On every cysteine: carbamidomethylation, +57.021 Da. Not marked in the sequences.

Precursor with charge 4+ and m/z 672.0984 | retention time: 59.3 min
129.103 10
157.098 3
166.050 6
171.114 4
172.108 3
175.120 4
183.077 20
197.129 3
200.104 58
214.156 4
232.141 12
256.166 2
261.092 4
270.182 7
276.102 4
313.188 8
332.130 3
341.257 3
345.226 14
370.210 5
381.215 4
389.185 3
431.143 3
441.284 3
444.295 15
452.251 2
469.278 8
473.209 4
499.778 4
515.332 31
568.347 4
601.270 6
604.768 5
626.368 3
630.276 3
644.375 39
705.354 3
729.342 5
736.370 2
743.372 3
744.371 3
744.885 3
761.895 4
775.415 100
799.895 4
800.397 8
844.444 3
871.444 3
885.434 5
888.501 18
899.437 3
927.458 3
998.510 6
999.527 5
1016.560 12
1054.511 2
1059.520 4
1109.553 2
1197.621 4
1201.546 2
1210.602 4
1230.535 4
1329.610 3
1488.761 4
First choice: AQIGVVDDEAKAPDLM[+15.9949]QIMEAVLGR
Estimated probability: 99%
Competing matches: n/a
Mods: oxidation on M16
Error: +4.9 ppm
Intensity explained: 85%
Bonds covered: 18 of 24
Protein match: Villin-like protein (VILL, O15195)
Residues: 205-229
Observed mass: 2684.364 Da
Order not fixed by the main ion series: A1-Q2, D7-A10, K11-A12, P13-D14
Peaks accounted for: 129.103 internal-GV-CO, 157.098 internal-GV, 171.114 internal-IG, 172.108 a2, 175.120 y1, 183.077 b2-NH3, 200.104 b2, 232.141 y2, 256.166 internal-GVV, 261.092 internal-ME, 270.182 internal-IGV, 276.102 internal-M[+15.9949]Q, 313.188 b3, 332.130 internal-MEA, 345.226 y3, 370.210 b4, 389.185 internal-LM[+15.9949]Q, 431.143 internal-DDEA, 441.284 a5, 444.295 y4, 452.251 b5-NH3, 469.278 b5, 473.209 internal-PDLM[+15.9949], 499.778 y9-H2O 2+, 515.332 y5, 568.347 b6, 601.270 internal-PDLM[+15.9949]Q, 626.368 y6-H2O, 644.375 y6, 705.354 b14 2+, 736.370 y13-NH3 2+, 744.885 y13 2+, 761.895 b15 2+, 775.415 y7, 844.444 y15 2+, 888.501 y8, 899.437 b17 2+, 999.527 y9-NH3, 1016.560 y9, 1059.520 y19 2+, 1109.553 b11-NH3, 1197.621 b12, 1488.761 y13

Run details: The sample derives from Homo sapiens. The digestion used trypsin. Fragmentation = HCD.